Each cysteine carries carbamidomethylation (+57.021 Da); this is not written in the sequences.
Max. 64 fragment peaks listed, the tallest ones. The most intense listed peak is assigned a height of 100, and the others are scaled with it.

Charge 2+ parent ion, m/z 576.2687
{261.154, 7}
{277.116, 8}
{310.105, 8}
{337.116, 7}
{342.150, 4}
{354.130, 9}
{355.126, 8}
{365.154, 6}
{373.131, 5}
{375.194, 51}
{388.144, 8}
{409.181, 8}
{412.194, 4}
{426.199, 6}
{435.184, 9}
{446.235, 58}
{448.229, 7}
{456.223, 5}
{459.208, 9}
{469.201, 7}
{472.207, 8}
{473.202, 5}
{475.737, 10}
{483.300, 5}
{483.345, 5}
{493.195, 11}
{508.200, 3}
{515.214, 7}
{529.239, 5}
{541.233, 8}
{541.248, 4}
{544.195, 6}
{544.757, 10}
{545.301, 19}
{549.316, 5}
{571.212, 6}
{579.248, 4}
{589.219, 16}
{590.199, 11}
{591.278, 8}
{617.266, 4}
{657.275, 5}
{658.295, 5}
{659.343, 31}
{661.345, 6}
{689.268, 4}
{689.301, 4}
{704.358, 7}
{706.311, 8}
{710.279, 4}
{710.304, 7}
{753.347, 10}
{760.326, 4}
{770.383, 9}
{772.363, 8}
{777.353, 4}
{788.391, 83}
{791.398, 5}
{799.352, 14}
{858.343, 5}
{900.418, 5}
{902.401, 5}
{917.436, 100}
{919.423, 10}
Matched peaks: y2 +NK at 261.15, y3 +N at 375.19, y4 +A at 446.24, y5 +V at 545.30, y6 +N at 659.34, y7 +E at 788.39, y8 +E at 917.44, b4 at 493.20, b6 +NV at 706.31, b7 +A at 777.35, y7-H2O at 770.38, y8-NH3 at 900.42, b5-H2O at 589.22, b5-NH3 at 590.20, b6-NH3 at 689.27, b7-NH3 at 760.33, int FE at 277.12, int EENV at 472.21
Potential peptides:
  SFEENVANNK	confident, 99%
Precursor mass error: -2.3 ppm; Bond coverage: 7 of 9; Protein: Thymidylate synthase (thyA, A5FJV8); Residues whose order the peaks leave open: S1-F2, N9-K10

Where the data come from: The origin of the sample is Flavobacterium johnsoniae. Recorded for this sample: medium: CYE medium. Enzymatic digestion was performed using trypsin. Instrument | timsTOF Pro.